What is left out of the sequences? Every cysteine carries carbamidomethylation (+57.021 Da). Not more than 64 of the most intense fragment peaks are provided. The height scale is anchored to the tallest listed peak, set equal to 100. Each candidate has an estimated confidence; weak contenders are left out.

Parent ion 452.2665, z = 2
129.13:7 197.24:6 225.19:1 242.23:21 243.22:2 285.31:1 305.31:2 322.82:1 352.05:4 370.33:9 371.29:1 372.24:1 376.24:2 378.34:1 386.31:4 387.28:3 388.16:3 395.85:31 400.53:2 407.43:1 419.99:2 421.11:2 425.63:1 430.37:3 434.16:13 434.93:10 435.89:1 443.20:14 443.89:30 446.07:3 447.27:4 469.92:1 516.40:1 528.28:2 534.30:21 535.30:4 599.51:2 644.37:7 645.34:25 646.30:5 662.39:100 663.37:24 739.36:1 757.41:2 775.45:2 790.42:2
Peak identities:
662.39 y7
395.85 y8 2+
645.34 y7-NH3
663.37 y7 isotope
242.23 b2
534.30 y6
443.20 prec-H2O 2+
370.33 b3
644.37 y7-H2O
129.13 y1-H2O
646.30 y7-NH3 isotope
535.30 y6 isotope
447.27 y5
430.37 y5-NH3
376.24 y4
790.42 y8
757.41 b8
305.31 y3
371.29 b3 isotope
What it could be: {"IKQSAAGTK": 0.99}
Modifications: none
Molecular formula: C38H70N12O13
Calculated monoisotopic mass: 902.5185 Da
Precursor mass error: -0.1 ppm
Share of listed intensity explained: 74%
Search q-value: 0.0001
From protein: ATP-dependent 6-phosphofructokinase, muscle type (Pfkm, P47857)
Position in protein: 556-564
Observed mass: 902.518 Da
Order taken from the database: G7-T8

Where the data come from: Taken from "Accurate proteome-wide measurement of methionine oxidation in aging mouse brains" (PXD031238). The sample originates from Mus musculus. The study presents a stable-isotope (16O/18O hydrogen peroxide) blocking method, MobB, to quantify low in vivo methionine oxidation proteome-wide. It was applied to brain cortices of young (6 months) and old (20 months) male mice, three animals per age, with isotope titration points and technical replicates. Recorded for this sample: strain: C57BL/6; material: brain cortex. Digest: trypsin. MS/MS on Orbitrap Fusion Lumos, fragmentation by CID. Expect fragment mass errors of up to 0.5 m/z.